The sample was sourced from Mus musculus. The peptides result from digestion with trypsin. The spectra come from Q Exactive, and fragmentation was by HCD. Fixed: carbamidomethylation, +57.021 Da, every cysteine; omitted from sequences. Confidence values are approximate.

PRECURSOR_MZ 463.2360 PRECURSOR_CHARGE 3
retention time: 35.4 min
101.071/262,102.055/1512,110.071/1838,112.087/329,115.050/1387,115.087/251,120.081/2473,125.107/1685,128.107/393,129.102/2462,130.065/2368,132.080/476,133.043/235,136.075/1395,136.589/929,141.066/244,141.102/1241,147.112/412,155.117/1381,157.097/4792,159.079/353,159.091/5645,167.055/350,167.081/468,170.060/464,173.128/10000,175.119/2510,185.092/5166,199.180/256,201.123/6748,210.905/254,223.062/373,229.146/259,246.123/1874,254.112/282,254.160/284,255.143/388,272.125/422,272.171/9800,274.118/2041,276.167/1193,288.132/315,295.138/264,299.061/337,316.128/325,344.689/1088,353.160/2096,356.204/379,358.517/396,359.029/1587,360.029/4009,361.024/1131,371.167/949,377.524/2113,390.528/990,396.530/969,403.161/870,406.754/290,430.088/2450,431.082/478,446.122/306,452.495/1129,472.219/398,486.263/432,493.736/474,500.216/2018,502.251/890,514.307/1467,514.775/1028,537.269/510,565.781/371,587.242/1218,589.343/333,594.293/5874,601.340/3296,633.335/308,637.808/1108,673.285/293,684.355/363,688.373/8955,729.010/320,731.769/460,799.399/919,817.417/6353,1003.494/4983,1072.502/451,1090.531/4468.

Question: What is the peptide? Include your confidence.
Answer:
1) LSPSWESSK(gg)PR [99%]

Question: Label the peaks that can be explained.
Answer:
* 173.13 = a2
* 272.17 = y2
* 688.37 = y5
* 201.12 = b2
* 817.42 = y6
* 594.29 = y9^2+
* 159.09 = imm. W
* 185.09 = int(SP)
* 1003.49 = y7
* 157.10 = int(SP-CO)
* 1090.53 = y8
* 601.34 = y4
* 175.12 = y1
* 274.12 = int(SW)
* 500.22 = int(PSWE)
* 246.12 = int(SW-CO)
* 102.06 = imm. E
* 514.31 = y3
* 587.24 = int(PSWES)
* 637.81 = y10^2+
* 344.69 = y5^2+
* 396.53 = y9^3+
* 136.59 = y2^2+
* 799.40 = y6-H2O
* 502.25 = y7^2+
* 403.16 = int(SWE)
* 493.74 = y7-NH3^2+
* 167.08 = int(SP-H2O)
* 272.13 = int(SPS)
* 255.14 = y2-NH3
* 112.09 = imm. R-NH3
* 316.13 = int(WE)
* 288.13 = int(WE-CO)
* 254.16 = y2-H2O
* 254.11 = int(SPS-H2O)